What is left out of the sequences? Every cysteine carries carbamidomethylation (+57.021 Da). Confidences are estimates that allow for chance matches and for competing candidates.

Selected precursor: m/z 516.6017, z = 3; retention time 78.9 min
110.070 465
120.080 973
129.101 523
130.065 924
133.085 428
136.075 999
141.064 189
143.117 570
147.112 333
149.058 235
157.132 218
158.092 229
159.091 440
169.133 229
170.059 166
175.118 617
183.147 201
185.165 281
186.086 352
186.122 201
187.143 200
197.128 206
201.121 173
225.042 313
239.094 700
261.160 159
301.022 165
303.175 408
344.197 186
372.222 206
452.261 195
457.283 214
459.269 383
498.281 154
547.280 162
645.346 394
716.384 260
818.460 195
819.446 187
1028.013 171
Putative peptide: GQFITDAVAWGQVR [0.90]
Modified residues: none; Elemental formula: C70H106N20O20; Theoretical neutral mass: 1546.7892 Da; Matched intensity: 28%; Cleavages seen: 6 of 13; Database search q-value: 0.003; Protein's organism: Nitrospira moscoviensis; Measured neutral mass: 1546.783 Da
Peak annotations:
175.118 y1
459.269 y4
645.346 y5
716.384 y6
186.086 b2
547.280 b5
158.092 a2
120.080 imm(F)
159.091 imm(W)

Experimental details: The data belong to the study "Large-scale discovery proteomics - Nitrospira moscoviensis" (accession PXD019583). Sample organism: Nitrospira moscoviensis. Digestion: trypsin. MS used: Q Exactive.